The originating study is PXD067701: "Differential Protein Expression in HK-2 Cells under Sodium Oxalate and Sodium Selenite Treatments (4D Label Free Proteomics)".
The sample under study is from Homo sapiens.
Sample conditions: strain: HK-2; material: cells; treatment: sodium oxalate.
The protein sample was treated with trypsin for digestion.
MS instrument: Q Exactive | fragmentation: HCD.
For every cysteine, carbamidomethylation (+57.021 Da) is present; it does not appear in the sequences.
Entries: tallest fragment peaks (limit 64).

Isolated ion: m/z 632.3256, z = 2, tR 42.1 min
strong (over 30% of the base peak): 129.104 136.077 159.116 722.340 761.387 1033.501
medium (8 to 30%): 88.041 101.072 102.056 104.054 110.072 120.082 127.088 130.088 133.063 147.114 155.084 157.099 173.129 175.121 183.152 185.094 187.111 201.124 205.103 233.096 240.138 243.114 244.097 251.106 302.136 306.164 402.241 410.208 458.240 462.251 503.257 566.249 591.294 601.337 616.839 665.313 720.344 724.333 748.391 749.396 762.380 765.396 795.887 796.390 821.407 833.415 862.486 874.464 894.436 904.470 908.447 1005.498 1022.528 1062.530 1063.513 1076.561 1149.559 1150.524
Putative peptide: AGNFICQALNR, 60%
Measured neutral mass: 1262.637 Da
Ion assignments:
175.121 y_1
402.241 y_3
601.337 y_5
761.387 y_6
874.464 y_7
503.257 b_5
101.072 a_2
120.082 imm F